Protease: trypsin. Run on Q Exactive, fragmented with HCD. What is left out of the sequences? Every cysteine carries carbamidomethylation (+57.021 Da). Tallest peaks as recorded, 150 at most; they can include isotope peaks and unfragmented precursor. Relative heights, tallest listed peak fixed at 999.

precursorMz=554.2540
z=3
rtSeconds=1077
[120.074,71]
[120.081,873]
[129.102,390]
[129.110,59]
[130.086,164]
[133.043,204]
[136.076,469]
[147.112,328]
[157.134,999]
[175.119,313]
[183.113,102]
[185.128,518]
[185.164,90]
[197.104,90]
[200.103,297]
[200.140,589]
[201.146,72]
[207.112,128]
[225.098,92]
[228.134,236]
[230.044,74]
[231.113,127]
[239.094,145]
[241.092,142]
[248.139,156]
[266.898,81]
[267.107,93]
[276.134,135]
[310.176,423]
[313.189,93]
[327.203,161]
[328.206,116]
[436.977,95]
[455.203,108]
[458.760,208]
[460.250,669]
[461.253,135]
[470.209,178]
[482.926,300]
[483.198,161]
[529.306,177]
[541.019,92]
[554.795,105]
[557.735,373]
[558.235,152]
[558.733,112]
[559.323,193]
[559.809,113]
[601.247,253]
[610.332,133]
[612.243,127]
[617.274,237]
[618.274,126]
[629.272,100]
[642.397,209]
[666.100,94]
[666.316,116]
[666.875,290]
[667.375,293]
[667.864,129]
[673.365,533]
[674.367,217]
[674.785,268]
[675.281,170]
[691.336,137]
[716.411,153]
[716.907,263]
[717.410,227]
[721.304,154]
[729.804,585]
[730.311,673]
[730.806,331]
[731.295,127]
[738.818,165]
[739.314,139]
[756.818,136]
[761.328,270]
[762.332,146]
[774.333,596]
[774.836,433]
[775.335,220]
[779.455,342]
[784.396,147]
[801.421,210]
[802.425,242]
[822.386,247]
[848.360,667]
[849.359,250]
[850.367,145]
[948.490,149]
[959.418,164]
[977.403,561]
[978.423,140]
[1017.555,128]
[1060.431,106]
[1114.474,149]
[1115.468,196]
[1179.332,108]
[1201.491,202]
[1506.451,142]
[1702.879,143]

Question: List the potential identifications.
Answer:
* LAQFSHESGSFCYK, 99%

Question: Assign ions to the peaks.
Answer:
| m/z | ion |
|---|---|
| 120.081 | F immonium |
| 129.102 | y1-18 |
| 130.086 | y1-17 |
| 133.043 | C(cam) immonium |
| 136.076 | Y immonium |
| 147.112 | y1 |
| 157.134 | a2 |
| 185.128 | b2 |
| 197.104 | int. SH-28 |
| 200.103 | int. AQ |
| 225.098 | int. SH |
| 248.139 | int. QF-28 |
| 267.107 | int. HE |
| 276.134 | int. QF |
| 310.176 | y2 |
| 313.189 | b3 |
| 460.250 | b4 |
| 461.253 | b4 M+1 |
| 470.209 | y3 |
| 557.735 | y9^2 |
| 558.235 | y9^2 M+1 |
| 558.733 | y9^2 M+2 |
| 601.247 | y10^2 |
| 617.274 | y4 |
| 618.274 | y4 M+1 |
| 674.785 | y11^2 |
| 675.281 | y11^2 M+1 |
| 729.804 | y12-18^2 |
| 730.311 | y12-18^2 M+1 |
| 738.818 | y12^2 |
| 739.314 | y12^2 M+1 |
| 761.328 | y6 |
| 762.332 | y6 M+1 |
| 774.333 | y13^2 |
| 774.836 | y13^2 M+1 |
| 775.335 | y13^2 M+2 |
| 848.360 | y7 |
| 849.359 | y7 M+1 |
| 850.367 | y7 M+2 |
| 977.403 | y8 |
| 1201.491 | y10 |

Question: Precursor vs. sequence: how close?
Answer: Error +3.0 ppm vs. calculated m/z 554.2523.